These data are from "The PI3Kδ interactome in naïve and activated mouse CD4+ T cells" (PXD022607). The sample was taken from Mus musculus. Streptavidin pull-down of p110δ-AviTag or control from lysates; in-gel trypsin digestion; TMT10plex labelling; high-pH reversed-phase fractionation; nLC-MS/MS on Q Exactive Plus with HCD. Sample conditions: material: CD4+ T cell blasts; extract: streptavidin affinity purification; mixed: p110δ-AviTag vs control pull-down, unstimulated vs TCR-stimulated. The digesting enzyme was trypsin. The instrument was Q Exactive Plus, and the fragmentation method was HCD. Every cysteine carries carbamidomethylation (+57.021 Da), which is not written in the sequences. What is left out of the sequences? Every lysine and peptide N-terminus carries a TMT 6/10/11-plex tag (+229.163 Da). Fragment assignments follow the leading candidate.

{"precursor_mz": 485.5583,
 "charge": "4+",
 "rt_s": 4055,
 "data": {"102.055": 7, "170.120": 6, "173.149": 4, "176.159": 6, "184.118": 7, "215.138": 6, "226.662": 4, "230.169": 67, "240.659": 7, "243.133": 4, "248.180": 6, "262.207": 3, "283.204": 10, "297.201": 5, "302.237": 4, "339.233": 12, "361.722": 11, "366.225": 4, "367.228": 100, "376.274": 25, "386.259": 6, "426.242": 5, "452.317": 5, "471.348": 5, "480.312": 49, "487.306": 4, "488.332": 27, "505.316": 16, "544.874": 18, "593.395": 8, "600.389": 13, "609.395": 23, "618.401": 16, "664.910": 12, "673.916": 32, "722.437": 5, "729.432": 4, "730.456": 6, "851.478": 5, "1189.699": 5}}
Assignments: 376.274 = y1; 505.316 = y2; 618.401 = y3; 488.332 = y4^2; 544.874 = y5^2; 609.395 = y6^2; 673.916 = y7^2; 730.456 = y8^2; 487.306 = y8^3; 367.228 = b1; 184.118 = b1^2; 480.312 = b2; 240.659 = b2^2; 593.395 = b3; 297.201 = b3^2; 722.437 = b4; 361.722 = b4^2; 851.478 = b5; 426.242 = b5^2; 600.389 = y3-H2O; 664.910 = y7-H2O^2; 339.233 = a1; 452.317 = a2; 215.138 = LE-CO internal; 243.133 = LE internal; 471.348 = LK internal; 729.432 = EELK internal; 102.055 = imm. E; 230.169 = whole tag
Candidates, best first:
- HILEELKLEK [0.99]
Molecular formula: C81[13C]12H158N17[15N]3O23; Explained intensity: 90%; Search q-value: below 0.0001; From protein: Ubiquitin-associated and SH3 domain-containing protein A (Ubash3a, Q3V3E1); Residues: 455-464; Protein's organism: Mus musculus; Observed mass: 1938.204 Da; Order not shown by the fragments: none